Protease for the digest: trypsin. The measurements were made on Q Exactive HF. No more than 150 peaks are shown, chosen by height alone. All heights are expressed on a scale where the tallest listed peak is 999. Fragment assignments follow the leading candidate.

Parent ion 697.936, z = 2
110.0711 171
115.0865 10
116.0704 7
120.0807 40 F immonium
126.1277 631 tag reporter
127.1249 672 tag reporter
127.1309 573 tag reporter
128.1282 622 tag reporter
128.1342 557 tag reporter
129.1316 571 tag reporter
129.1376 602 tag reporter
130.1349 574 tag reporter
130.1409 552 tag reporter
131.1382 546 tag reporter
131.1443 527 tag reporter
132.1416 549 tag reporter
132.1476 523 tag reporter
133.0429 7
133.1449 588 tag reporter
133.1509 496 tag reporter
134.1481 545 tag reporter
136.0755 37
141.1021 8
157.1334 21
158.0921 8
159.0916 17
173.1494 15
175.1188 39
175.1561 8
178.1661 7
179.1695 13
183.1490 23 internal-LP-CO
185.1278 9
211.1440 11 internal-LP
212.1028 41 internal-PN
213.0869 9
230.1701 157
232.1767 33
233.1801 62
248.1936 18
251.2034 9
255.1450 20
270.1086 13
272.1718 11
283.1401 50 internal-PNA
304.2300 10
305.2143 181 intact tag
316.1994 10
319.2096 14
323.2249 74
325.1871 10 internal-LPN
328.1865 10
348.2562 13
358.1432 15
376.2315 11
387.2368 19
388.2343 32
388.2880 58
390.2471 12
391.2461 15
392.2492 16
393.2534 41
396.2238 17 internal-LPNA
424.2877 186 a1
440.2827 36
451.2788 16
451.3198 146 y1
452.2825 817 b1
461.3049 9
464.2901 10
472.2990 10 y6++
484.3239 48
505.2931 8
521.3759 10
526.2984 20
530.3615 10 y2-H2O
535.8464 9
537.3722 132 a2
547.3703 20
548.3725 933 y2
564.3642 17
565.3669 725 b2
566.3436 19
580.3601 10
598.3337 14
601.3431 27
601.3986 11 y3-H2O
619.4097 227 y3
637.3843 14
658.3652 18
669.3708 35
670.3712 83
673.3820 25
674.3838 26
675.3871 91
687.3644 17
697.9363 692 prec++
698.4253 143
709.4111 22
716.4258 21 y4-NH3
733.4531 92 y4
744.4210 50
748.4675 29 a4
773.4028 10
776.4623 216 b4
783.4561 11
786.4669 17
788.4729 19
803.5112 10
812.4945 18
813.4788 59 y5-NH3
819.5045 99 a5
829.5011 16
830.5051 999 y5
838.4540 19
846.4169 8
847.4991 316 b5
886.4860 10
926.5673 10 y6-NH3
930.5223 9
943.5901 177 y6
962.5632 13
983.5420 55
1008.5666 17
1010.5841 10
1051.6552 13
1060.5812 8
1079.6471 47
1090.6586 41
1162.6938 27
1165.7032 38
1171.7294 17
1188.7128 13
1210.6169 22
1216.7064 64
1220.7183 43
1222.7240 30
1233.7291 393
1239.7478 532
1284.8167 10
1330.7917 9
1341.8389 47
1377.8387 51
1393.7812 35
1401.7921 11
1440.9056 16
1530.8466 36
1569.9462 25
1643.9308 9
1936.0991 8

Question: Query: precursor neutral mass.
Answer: 1393.857 Da = 2 × (m/z − 1.00728).

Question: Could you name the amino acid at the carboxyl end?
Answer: Lysine, K.

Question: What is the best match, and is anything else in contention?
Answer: {"(tmtpro)-FLPNAPK(tmtpro)": 0.99}

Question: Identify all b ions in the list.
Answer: b1, b2, b4 and b5.

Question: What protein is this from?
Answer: ATP-dependent RNA helicase DDX1 (Ddx1, Q641Y8), residues 282 to 288.

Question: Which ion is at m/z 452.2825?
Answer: Assignment for m/z 452.2825: b1, i.e. the first residue (F), charge 1+.